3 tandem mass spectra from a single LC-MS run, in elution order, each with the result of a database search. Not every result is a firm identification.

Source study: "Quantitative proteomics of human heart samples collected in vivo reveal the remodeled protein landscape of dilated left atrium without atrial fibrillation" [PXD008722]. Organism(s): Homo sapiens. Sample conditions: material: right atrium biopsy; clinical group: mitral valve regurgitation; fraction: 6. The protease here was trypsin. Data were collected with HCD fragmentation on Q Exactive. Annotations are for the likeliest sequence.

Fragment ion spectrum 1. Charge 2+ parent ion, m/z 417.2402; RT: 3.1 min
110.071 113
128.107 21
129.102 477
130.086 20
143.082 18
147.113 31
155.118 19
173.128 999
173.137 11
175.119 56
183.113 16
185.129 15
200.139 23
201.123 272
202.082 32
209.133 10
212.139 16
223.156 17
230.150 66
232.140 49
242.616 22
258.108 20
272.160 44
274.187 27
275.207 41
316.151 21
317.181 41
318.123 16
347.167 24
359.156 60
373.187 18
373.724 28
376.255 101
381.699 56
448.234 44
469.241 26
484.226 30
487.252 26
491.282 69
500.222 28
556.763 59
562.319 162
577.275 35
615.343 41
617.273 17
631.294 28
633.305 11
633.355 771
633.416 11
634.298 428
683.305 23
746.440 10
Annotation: a_2 (173.128); y_6 (633.355); y_1-H2O (129.102); b_2 (201.123); y_5 (562.319); y_3 (376.255); y_4 (491.282); int TK (230.150); int AADT (359.156); b_3 (272.160); y_6-H2O (615.343); y_2 (275.207); y_6++ (317.181); y_1 (147.113); y_7++ (373.724); y_1-NH3 (130.086); int AAD (258.108); int AA (143.082); b_2-H2O (183.113); int TK-H2O (212.139); int LA (185.129); y_7 (746.440)
Best match: SLAADTKK
Est. probability: 0.99

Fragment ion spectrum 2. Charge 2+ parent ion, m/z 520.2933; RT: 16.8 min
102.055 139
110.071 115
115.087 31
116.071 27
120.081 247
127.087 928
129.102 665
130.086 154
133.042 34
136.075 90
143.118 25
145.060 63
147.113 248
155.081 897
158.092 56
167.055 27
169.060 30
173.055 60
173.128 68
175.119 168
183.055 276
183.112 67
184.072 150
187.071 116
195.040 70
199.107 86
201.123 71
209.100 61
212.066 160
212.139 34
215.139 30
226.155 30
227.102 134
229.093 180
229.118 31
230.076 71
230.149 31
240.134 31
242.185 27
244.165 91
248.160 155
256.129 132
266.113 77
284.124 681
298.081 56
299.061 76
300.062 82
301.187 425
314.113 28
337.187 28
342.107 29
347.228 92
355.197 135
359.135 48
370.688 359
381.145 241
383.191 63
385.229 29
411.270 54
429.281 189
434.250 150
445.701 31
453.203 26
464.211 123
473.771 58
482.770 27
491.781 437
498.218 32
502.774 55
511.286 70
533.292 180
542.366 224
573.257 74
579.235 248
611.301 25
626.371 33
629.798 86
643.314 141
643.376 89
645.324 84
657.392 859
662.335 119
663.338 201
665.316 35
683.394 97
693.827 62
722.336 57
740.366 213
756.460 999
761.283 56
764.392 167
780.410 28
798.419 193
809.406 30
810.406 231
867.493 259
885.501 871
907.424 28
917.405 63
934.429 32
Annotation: y_7 (756.460); a_2 (127.087); b_2 (155.081); y_8 (885.501); y_6 (657.392); b_3 (284.124); y_1-H2O (129.102); y_9++ (491.781); y_3 (301.187); y_8-H2O (867.493); y_1 (147.113); y_5 (542.366); y_4 (429.281); y_1-NH3 (130.086); y_8-H2O++ (434.250); immonium E (102.055); a_4 (355.197); int PE (227.102); a_3 (256.129); y_2 (244.165); int PE-CO (199.107); b_3-H2O (266.113); int EV-CO (201.123); p-H2O++ (511.286); b_4 (383.191); y_4-H2O (411.270); b_5 (498.218); int EV (229.118); y_2-H2O (226.155); int IK (242.185); b_6 (611.301)
Best match: GPEVDIKGPK
Est. probability: 0.50
Close rivals: GPEVDLKGPK [0.50]
The sequence fits with Ile and with Leu.

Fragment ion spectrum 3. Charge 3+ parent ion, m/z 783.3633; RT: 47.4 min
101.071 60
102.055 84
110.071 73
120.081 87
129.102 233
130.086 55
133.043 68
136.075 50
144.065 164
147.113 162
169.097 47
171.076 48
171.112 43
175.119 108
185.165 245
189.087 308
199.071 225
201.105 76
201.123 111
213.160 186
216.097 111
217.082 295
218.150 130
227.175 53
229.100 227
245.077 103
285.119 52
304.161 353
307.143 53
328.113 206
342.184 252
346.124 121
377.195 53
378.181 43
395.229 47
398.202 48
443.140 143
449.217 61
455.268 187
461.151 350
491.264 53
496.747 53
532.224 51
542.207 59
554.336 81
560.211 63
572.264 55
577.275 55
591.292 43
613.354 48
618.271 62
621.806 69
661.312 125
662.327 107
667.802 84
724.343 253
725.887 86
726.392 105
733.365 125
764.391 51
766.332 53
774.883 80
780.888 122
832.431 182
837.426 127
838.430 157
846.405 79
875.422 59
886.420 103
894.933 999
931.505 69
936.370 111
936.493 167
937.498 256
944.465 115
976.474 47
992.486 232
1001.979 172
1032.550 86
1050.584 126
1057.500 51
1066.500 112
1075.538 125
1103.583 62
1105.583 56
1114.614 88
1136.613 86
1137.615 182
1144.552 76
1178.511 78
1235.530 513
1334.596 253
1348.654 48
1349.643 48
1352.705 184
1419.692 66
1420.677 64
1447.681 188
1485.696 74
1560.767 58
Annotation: y_15++ (894.933); y_10 (1235.530); y_2 (304.161); b_4 (461.151); a_2 (189.087); b_2 (217.082); y_11 (1334.596); y_12++ (724.343); int PMI (342.184); int LV-CO (185.165); int PM (229.100); b_2-H2O (199.071); b_3-H2O (328.113); y_12 (1447.681); int PMIL (455.268); int LV (213.160); y_17++ (1001.979); b_4-H2O (443.140); y_5 (661.312); y_13++ (780.888); b_3 (346.124); y_16++ (944.465); y_18++ (1066.500); y_7 (936.370); y_1 (175.119); int ED (245.077); y_15-NH3++ (886.420); y_11++ (667.802); immonium E (102.055); int PMILV (554.336); y_14++ (846.405); y_9 (1178.511); int PM-CO (201.105); immonium C(cam) (133.043); y_10++ (618.271); b_5-H2O (542.207); y_13 (1560.767); int IL (227.175); y_18-H2O++ (1057.500)
Best match: DTEDVPMILVGNKC(cam)DLEDER
Est. probability: 0.99